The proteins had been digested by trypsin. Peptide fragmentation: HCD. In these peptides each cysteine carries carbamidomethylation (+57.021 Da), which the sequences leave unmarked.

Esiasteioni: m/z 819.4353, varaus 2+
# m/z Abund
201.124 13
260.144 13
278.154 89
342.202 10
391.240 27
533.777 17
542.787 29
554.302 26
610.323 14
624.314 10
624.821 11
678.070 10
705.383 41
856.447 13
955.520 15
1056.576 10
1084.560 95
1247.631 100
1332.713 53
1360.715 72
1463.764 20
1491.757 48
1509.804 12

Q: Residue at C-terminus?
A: The residue is lysine (K).

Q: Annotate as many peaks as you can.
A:
ion	m/z
a_2	201.124
y_2-H2O	260.144
y_2	278.154
b_3	342.202
y_3	391.240
b_10-H2O++	533.777
b_10++	542.787
y_4	554.302
b_11++	624.314
b_11++ isotope	624.821
y_12++	705.383
b_9	955.520
a_10	1056.576
b_10	1084.560
b_11	1247.631
a_12	1332.713
b_12	1360.715
a_13	1463.764
b_13	1491.757

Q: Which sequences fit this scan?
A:
1) LDLAGRDLTEYLMK (prob. 0.95)